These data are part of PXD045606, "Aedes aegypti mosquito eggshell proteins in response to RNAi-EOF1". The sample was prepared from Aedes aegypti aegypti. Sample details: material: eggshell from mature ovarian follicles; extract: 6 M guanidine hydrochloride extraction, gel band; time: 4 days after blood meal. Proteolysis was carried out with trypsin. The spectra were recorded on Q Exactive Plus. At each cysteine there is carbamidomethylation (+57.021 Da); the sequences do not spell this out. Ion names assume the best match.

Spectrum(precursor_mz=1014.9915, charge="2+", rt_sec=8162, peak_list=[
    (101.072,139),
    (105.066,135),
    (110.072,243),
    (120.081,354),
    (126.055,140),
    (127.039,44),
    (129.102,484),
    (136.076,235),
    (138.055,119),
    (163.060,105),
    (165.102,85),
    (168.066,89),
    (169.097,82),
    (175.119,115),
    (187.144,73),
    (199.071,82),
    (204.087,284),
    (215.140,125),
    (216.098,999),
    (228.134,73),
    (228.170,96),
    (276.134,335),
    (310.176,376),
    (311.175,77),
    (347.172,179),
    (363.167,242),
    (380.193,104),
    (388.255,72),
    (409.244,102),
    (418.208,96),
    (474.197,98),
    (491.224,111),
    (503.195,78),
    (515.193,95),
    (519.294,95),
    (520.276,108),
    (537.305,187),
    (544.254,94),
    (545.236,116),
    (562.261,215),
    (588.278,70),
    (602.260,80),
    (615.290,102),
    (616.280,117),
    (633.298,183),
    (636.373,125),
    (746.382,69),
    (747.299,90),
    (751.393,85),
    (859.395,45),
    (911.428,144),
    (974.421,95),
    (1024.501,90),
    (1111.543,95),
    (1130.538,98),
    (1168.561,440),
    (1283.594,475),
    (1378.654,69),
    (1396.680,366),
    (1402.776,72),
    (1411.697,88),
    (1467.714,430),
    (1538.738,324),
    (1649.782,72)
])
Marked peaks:
  310.176 y2
  409.244 y3
  537.305 y4
  636.373 y5
  751.393 y6
  911.428 y7
  1111.543 y9
  1168.561 y10
  1283.594 y11
  1396.680 y12
  1467.714 y13
  1538.738 y14
  216.098 b2
  363.167 b3
  491.224 b4
  562.261 b5
  633.298 b6
  746.382 b7
  519.294 y4-H2O
  520.276 y4-NH3
  1378.654 y12-H2O
  1649.782 y15-NH3
  199.071 b2-NH3
  474.197 b4-NH3
  544.254 b5-H2O
  545.236 b5-NH3
  615.290 b6-H2O
  228.134 internal VQ
  228.170 internal VK
  276.134 internal QF
  347.172 internal FQA
  418.208 internal FQAA
  503.195 internal CDVQ
  101.072 Q immonium
  120.081 F immonium
  136.076 Y immonium
Best candidate: SQFQAALDGSLCDVQVKY
Match probability: 0.99
Chemical formula: C88H137N23O30S
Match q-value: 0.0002
From protein: Uncharacterized protein (5565525, A0A903UIC5)
Position in protein: 261-278
Organism: Aedes aegypti
Order taken from the database: S1-Q2, S10-L11, K17-Y18